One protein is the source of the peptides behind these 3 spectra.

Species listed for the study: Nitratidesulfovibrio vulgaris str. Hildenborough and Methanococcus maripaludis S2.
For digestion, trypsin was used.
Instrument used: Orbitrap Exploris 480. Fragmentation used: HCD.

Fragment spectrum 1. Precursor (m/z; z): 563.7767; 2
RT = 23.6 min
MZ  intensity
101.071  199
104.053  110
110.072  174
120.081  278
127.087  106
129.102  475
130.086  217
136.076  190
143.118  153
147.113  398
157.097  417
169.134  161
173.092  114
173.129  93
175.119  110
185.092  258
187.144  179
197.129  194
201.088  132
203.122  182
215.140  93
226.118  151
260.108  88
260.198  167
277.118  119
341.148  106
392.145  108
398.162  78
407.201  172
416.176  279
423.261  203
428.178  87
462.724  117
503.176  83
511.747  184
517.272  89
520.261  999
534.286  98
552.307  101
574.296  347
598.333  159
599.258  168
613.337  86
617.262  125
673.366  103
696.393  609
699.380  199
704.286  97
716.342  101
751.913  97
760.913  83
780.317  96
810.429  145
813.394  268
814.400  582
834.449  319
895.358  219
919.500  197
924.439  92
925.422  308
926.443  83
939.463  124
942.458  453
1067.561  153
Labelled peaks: y1 at 147.113; y2 at 260.198; y3 at 423.261; y4 at 552.307; y5 at 699.380; y6 at 814.400; y7 at 942.458; y8^2 at 520.261; b2 at 185.092; b4 at 428.178; b6 at 704.286; y1-H2O at 129.102; y1-NH3 at 130.086; y7-H2O^2 at 462.724; y8-NH3^2 at 511.747; a2 at 157.097; PQ internal at 226.118; FE internal at 277.118; PQD internal at 341.148; DFE internal at 392.145; PQDFE internal at 617.262; PQDFEY internal at 780.317; imm(Q) at 101.071; imm(F) at 120.081; imm(Y) at 136.076
Top hit: SPQDFEYIK, 99%
Looks chimeric with: LTAMGIFEPVKKEHVGPASSR (4+), giving y1 at 175.119; b2 at 215.140; y5 at 517.272; y6 at 574.296; y7 at 673.366; y8 at 810.429; y9 at 939.463; y10 at 1067.561

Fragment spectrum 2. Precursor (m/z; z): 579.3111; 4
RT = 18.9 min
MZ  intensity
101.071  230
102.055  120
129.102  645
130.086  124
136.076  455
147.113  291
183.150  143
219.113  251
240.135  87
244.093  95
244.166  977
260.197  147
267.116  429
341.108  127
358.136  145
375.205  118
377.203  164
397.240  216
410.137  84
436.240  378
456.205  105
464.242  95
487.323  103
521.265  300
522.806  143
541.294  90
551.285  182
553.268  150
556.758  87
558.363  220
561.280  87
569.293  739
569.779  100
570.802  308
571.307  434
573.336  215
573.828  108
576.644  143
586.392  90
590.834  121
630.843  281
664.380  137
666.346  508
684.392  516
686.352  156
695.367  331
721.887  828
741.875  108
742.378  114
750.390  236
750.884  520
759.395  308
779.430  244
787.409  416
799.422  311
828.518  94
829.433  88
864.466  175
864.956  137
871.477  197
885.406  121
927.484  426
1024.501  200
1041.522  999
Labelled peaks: y1 at 147.113; y2 at 260.197; y4 at 487.323; y4^2 at 244.166; y5 at 586.392; y9^2 at 522.806; y10^2 at 573.336; y11^2 at 630.843; y12^2 at 695.367; y13^2 at 759.395; y15^2 at 864.466; y15^3 at 576.644; y1-H2O at 129.102; y1-NH3 at 130.086; y12-H2O^2 at 686.352; y13-H2O^2 at 750.390; y13-NH3^2 at 750.884; b4-H2O at 456.205; b5-H2O at 569.293; b6-H2O at 666.346; b7-H2O at 779.430; a1 at 102.055; imm(Q) at 101.071
Top hit: ESEKIPIQEDTSENKVQVIK, 99%

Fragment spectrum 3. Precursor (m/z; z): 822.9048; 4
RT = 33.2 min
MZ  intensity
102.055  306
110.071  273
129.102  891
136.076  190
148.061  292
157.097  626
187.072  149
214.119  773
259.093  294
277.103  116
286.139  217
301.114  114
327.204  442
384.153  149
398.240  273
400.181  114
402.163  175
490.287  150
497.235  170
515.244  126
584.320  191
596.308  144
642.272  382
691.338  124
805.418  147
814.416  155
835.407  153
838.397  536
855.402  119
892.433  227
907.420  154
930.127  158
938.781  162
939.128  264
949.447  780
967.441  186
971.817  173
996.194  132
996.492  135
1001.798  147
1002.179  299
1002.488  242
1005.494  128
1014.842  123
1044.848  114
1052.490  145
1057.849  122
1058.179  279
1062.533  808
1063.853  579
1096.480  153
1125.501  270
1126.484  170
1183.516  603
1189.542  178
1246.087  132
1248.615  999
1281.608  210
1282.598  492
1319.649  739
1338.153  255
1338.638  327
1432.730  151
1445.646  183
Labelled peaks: y1 at 148.061; y2 at 277.103; y5 at 642.272; y7 at 838.397; y8 at 967.441; y9 at 1096.480; y10 at 1183.516; y11 at 1282.598; y12 at 1445.646; y19^2 at 1125.501; y20^2 at 1189.542; y21^2 at 1246.087; y22^2 at 1281.608; y23^2 at 1338.153; y23^3 at 892.433; y24^3 at 930.127; y27^3 at 1044.848; y28^3 at 1063.853; b2 at 157.097; b3 at 286.139; b4 at 400.181; b26^3 at 971.817; y2-H2O at 259.093; b6-H2O at 596.308; a2 at 129.102; GE internal at 187.072; GEN internal at 301.114; GENT internal at 402.163; imm(E) at 102.055; imm(H) at 110.071; imm(Y) at 136.076
Top hit: VGENTILAIKSDVEMDKYVSEEPVHEVEE, 99%

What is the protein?
Conserved hypothetical Archael protein (MMP1533, Q6LX20, Methanococcus maripaludis).

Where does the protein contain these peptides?
ESEKIPIQEDTSENKVQVIK (40-59), SPQDFEYIK (73-81), VGENTILAIKSDVEMDKYVSEEPVHEVEE (122-150).

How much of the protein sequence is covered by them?
58 of 150 residues covered (39%).